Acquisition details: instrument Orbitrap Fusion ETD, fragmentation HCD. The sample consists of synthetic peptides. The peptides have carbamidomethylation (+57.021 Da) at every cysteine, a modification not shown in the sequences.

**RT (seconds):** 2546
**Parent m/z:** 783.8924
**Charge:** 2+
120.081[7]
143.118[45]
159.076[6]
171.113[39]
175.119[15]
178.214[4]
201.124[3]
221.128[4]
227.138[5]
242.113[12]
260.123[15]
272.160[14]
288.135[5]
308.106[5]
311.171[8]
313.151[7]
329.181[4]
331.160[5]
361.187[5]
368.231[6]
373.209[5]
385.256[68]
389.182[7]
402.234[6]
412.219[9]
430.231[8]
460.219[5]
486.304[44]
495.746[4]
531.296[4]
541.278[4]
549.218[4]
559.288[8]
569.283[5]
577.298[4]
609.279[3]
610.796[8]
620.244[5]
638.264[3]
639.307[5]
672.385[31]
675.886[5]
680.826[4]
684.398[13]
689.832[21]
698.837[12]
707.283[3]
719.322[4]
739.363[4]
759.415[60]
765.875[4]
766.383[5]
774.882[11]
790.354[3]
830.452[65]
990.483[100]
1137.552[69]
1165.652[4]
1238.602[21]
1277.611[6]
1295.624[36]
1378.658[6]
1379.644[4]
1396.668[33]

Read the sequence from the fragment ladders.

For precursor m/z 783.8924 and charge 2+: neutral mass 1565.770 Da.

We read the y series from the C-terminus, starting from water plus a proton (19.018):
y1 175.119: +156.101 = R
y3 385.256: +210.137 = possibly L/I + P (order not shown)
y4 486.304: +101.048 = T
y5 672.385: +186.081 = W
y6 759.415: +87.030 = S
y7 830.452: +71.037 = A
y8 990.483: +160.031 = C(+57.02)
y9 1137.552: +147.069 = F
y10 1238.602: +101.050 = T
y11 1295.624: +57.022 = G
y12 1396.668: +101.044 = T
From the last y ion to the whole peptide (MH+): 170.11 = possibly A + V, or G + L/I (order not shown)

The b ladder begins at 1.007 (a proton) and is read from the N-terminus:
b2 171.113: +170.106 = possibly A + V, or G + L/I (order not shown)
b3 272.160: +101.047 = T
b4 329.181: +57.021 = G
b5 430.231: +101.050 = T
b6 577.298: +147.067 = F

So far the sequence reads <170.106>TGTFCASWT<210.137>R, with masses in place of the unread parts.

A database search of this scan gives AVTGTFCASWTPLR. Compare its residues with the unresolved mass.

- AV: calculated 170.106, observed 170.106
- PL: calculated 210.137, observed 210.137
Total: 1565.766 Da calculated, 1565.770 Da from the precursor.

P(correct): 99%
Peaks accounted for: 120.081 is imm F, 143.118 is a2, 159.076 is int. TG, 171.113 is b2, 175.119 is y1, 201.124 is int. VT, 242.113 is int. TGT-H2O, 260.123 is int. TGT, 272.160 is b3, 288.135 is int. WT, 308.106 is int. FC, 311.171 is b4-H2O, 329.181 is b4, 368.231 is y3-NH3, 385.256 is y3, 402.234 is a5, 412.219 is b5-H2O, 430.231 is b5, 486.304 is y4, 495.746 is y8++, 559.288 is b6-H2O, 569.283 is y9++, 577.298 is b6, 610.796 is y10-H2O++, 639.307 is y11-H2O++, 672.385 is y5, 689.832 is y12-H2O++, 698.837 is y12++, 719.322 is b7-H2O, 739.363 is y13-H2O++, 759.415 is y6, 774.882 is prec-H2O++, 790.354 is b8-H2O, 830.452 is y7, 990.483 is y8, 1137.552 is y9, 1238.602 is y10, 1277.611 is y11-H2O, 1295.624 is y11, 1378.658 is y12-H2O, 1379.644 is y12-NH3, 1396.668 is y12